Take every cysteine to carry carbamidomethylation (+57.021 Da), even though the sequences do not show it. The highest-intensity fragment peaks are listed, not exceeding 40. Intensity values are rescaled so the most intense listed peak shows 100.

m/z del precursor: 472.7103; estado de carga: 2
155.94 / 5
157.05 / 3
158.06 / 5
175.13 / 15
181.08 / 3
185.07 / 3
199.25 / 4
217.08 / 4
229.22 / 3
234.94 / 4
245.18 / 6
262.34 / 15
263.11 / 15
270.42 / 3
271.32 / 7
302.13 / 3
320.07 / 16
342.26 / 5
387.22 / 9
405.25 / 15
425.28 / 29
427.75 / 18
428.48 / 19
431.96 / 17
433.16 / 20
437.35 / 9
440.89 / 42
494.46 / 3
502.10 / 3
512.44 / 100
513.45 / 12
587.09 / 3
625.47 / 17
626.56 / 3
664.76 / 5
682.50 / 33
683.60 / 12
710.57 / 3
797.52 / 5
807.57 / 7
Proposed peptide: M(ox)N(deam)GLSYSR - 99%
PTMs: oxidation on M1 and deamidation on N2
Chemical formula: C38H61N11O15S
Monoisotopic mass: 943.4069 Da
Precursor mass error: -0.9 ppm
Share of listed intensity explained: 59%
Cleavages seen: 7 of 7
Protein: Large ribosomal subunit protein bL20 (rplT, P55873)
Residues: 71-78
Organism: Bacillus subtilis
Observed mass: 943.406 Da
Order not fixed by the main ion series: none
Peak labels: 175.13 -> y1+, 262.34 -> y2+, 425.28 -> y3+, 512.44 -> y4+, 625.47 -> y5+, 682.50 -> y6+, 797.52 -> y7+, 320.07 -> b3+, 433.16 -> b4+, 494.46 -> y4-H2O+, 302.13 -> b3-H2O+, 405.25 -> a4+, 513.45 -> y4+ isotope, 626.56 -> y5+ isotope, 683.60 -> y6+ isotope

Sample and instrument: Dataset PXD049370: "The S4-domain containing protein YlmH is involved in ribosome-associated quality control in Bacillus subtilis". The specimen is from Bacillus subtilis subsp. subtilis str. 168. The study looks for new ribosome rescue factors in Bacillus subtilis and identifies YlmH as a ribosome-associated quality control factor. Proteomics of anti-FLAG pull-downs (YlmH-FLAG, other tagged proteins and an untagged control) confirmed that YlmH co-purifies with 50S ribosomal subunit proteins. Sample conditions: strain: 168; material: cells; medium: LB; extract: anti-FLAG affinity pull-down, in-gel tryptic digest. Protease: trypsin. Source instrument: Q Exactive Plus. Fragment tolerance: 0.5 m/z.